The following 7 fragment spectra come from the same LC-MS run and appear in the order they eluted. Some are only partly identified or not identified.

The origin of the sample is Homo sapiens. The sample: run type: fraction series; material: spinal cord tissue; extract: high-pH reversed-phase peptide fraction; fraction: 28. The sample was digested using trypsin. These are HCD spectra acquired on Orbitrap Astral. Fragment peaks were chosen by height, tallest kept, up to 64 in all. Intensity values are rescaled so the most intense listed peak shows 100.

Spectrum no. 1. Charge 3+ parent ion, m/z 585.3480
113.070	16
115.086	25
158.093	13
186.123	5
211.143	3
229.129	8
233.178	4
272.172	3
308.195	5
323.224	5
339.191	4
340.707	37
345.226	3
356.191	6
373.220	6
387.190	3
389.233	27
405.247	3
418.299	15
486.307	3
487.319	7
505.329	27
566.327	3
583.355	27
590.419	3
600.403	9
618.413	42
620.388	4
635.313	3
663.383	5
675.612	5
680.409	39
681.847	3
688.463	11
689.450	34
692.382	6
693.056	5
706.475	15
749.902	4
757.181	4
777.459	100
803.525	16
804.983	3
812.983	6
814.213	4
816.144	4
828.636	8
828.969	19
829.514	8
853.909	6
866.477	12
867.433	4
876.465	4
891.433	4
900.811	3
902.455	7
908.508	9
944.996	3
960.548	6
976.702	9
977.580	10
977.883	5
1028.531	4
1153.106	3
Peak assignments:
y3 +PTR: 373.220
y4 +L: 486.307
y5 +P: 583.355
y6 +P: 680.409
y6 2+: 340.707
y7 +P: 777.459
y7 2+: 389.233
y8 +M: 908.508
b1 +(+304.21)-L: 418.299
b2 +S: 505.329
b3 +L: 618.413
b4 +A: 689.450
y1-NH3: 158.093
y3-NH3: 356.191
y5-NH3: 566.327
y6-NH3: 663.383
b2-H2O: 487.319
b3-H2O: 600.403
a3: 590.419
PL internal: 211.143
PPL internal: 308.195
PPPL internal: 405.247
Matches:
1) (+304.21)-LSLARMPPPLPTR at M+1 (very likely)
Modified residues: a TMTpro tag on the N-terminus; Calculated monoisotopic mass: 1752.0405 Da; Protein match: Glial fibrillary acidic protein (GFAP, P14136)

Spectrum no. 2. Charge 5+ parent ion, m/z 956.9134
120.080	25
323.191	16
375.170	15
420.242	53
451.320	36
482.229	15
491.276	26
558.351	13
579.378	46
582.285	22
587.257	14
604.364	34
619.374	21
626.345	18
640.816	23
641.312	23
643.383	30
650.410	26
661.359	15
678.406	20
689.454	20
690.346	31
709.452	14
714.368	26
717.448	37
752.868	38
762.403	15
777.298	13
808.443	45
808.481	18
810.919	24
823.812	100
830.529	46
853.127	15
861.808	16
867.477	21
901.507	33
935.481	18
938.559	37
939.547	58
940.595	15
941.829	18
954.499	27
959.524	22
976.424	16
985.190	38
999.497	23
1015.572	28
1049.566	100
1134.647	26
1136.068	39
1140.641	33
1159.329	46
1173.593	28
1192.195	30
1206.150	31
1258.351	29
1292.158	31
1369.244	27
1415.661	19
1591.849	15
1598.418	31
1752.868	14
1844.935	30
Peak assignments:
y1 +K(+304.21): 451.320
y2 +Q: 579.378
y3 +A: 650.410
y5 +GT: 808.481
b3 +(+304.21)-TYG: 626.345
b9 2+: 640.816
b10 2+ +V: 690.346
b12 2+ +LQ: 810.919
b13 2+ +I: 867.477
b15 2+ +SS: 954.499
b17 2+ +AK(+304.21): 1206.150
b9 2+ M+1: 641.312
Matches:
1) (+304.21)-TYGLMDSHAVLQISSAK(+304.21)PSDAGTYVC(+57.02)LAQNALGTAQK(+304.21) at M+1 (very likely)
Modified residues: a TMTpro tag on the N-terminus, a TMTpro tag on K17, carbamidomethylation on C26 and a TMTpro tag on K37; Calculated monoisotopic mass: 4778.5193 Da; Protein match: Basement membrane-specific heparan sulfate proteoglycan core protein (HSPG2, P98160)

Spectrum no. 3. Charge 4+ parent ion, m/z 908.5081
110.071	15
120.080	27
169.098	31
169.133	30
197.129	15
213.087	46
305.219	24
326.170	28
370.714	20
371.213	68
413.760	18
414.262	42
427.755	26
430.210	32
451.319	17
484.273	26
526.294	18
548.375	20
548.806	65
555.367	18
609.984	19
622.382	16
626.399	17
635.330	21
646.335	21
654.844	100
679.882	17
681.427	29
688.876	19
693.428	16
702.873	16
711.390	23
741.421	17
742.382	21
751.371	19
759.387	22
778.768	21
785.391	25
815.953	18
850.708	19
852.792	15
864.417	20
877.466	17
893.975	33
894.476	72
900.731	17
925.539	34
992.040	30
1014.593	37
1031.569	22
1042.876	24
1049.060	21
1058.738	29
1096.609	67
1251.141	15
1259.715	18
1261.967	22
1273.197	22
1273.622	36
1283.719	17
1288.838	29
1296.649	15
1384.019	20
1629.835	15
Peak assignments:
y1 +K(+304.21): 451.319
y3 +GN: 622.382
y4 +A: 693.428
y8: 1031.569
y15 2+: 893.975
y17 2+ +PV: 992.040
b3 +(+304.21)-HIA: 626.399
b4 +D: 741.421
b4 2+: 371.213
b5 2+ +L: 427.755
b6 +A: 925.539
b8 +GN: 1096.609
b8 2+: 548.806
b10 2+ +PD: 654.844
b11 2+ +L: 711.390
b10-NH3 2+: 646.335
b11-NH3 2+: 702.873
b13-NH3 2+: 815.953
PDL internal: 326.170
PAFN internal: 430.210
immonium H: 110.071
immonium F: 120.080
y15 2+ M+1: 894.476
Matches:
1) (+304.21)-HIADLAGNPDLILPVPAFNVINGGSHAGNK(+304.21) at M+1 (very likely)
Modified residues: a TMTpro tag on the N-terminus and a TMTpro tag on K30; Calculated monoisotopic mass: 3628.9975 Da; Protein match: Beta-enolase (ENO3, P13929)

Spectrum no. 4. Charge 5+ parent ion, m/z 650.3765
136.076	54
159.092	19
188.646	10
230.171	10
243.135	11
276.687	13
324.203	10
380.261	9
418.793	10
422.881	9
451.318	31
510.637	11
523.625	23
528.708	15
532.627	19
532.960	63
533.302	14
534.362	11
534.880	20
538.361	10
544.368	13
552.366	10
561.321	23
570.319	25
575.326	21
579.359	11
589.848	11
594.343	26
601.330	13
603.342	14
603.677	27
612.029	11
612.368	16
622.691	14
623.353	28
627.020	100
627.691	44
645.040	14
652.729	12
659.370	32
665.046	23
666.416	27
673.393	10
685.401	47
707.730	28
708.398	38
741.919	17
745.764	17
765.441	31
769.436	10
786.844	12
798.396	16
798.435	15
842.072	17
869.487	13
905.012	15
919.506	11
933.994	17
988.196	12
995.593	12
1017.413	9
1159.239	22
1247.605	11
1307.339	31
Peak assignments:
y1 +K(+304.21): 451.318
y2 +T: 552.366
y2 2+: 276.687
b8 2+: 623.353
b11 2+ +VHN: 798.435
b11 3+: 532.627
b12 3+ +L: 570.319
b13 3+ +V: 603.342
b14 3+ +A: 627.020
b16 3+ +IE: 707.730
immonium Y: 136.076
b11 3+ M+1: 532.960
b13 3+ M+1: 603.677
Matches:
1) (+304.21)-RLPVTNEMVHNLVAIELAYINTK(+304.21) at M+1 (toss-up)

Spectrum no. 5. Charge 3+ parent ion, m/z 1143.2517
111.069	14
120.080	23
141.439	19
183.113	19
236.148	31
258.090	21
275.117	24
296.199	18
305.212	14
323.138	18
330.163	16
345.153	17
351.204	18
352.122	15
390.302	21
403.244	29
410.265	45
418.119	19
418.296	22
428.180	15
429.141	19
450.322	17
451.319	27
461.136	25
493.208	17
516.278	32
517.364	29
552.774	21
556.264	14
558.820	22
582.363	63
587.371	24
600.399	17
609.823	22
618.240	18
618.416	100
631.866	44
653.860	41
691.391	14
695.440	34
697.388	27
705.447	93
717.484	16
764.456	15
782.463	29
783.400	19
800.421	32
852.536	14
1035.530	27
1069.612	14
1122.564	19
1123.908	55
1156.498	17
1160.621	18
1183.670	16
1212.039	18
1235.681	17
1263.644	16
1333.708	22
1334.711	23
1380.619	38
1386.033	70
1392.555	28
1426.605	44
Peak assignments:
y1 +K(+304.21): 451.319
y2 +M: 582.363
y3 +I: 695.440
b1 +(+304.21)-L: 418.296
b2 +V: 517.364
b3 +T: 618.416
b4 +S: 705.447
b7 +PC(+57.02)C(+57.02): 1122.564
b9 +IV: 1334.711
b3-H2O: 600.399
a1: 390.302
GWT internal: 345.153
PC(+57.02)C(+57.02) internal: 418.119
tag ion: 305.212
Matches:
1) (+304.21)-LVTSPC(+57.02)C(+57.02)IVTSTYGWTAN(+0.98)MERIMK(+304.21) (toss-up)
2) (+304.21)-LVTSPC(+57.02)C(+57.02)IVTSTYGWTANMERIMK(+304.21) at M+1 (long shot)
Either deamidation, or the instrument picked a heavier isotope.
Protein match: Heat shock protein HSP 90-alpha (HSP90AA1, P07900)

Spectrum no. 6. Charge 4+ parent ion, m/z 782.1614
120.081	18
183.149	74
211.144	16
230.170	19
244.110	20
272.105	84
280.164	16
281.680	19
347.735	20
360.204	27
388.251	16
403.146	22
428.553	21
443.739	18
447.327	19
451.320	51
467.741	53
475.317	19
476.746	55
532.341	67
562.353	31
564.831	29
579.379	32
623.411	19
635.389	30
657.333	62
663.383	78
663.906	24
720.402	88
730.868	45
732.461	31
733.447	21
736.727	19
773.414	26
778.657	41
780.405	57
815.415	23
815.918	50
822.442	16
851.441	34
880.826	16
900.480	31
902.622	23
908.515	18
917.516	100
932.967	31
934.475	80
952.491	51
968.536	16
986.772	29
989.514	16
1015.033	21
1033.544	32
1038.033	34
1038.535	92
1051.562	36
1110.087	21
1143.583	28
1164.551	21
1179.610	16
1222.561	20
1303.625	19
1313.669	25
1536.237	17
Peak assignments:
y1 +K(+304.21): 451.320
y2 +Q: 579.379
y9: 1313.669
y9 2+: 657.333
y10 2+ +F: 730.868
y11 2+ +V: 780.405
y12 2+ +A: 815.918
y14 2+ +SF: 932.967
y15 2+ +I: 989.514
y16 2+ +P: 1038.033
b2 +(+304.21)-GI: 475.317
b3 +G: 532.341
b4 +M: 663.383
b5 +G: 720.402
b6 +M: 851.441
b7 +T: 952.491
b8 +V: 1051.562
y2-NH3: 562.353
y2-NH3 2+: 281.680
b7-H2O: 934.475
b8-H2O: 1033.544
a2: 447.327
a4: 635.389
PI-CO internal: 183.149
PI internal: 211.144
immonium F: 120.081
Matches:
1) (+304.21)-GIGMGMTVPISFAVFPNEDGSLQK(+304.21) with a sodium ion in place of a proton (+21.982 Da); the site is not settled (very likely)
Protein match: Heme-binding protein 1 (HEBP1, Q9NRV9)

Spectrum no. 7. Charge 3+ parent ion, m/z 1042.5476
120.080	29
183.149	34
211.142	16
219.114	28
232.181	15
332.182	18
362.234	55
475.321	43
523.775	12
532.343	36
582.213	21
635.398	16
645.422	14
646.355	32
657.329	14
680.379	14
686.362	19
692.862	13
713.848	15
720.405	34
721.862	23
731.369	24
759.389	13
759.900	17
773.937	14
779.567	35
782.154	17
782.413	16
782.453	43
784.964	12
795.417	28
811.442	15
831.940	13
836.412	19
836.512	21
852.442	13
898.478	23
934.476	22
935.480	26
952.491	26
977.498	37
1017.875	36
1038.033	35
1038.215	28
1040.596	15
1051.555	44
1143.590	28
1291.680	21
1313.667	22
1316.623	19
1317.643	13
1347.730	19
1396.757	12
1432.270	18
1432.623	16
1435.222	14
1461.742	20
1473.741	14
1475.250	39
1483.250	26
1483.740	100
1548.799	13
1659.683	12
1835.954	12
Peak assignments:
y5: 836.512
y9: 1313.667
y9 2+: 657.329
y16 2+: 1038.033
b1 +(+304.21)-G: 362.234
b2 +I: 475.321
b3 +G: 532.343
b5 +MG: 720.405
b7 +MT: 952.491
b8 +V: 1051.555
y10-H2O 2+: 721.862
y22-NH3 2+: 1317.643
b7-H2O: 934.476
b13-H2O: 1548.799
immonium F: 120.080
b7-H2O M+1: 935.480
Matches:
1) (+304.21)-GIGMGMTVPISFAVFPNEDGSLQK(+304.21), carrying a sodium ion in place of a proton (+21.982 Da) at an undetermined site (toss-up)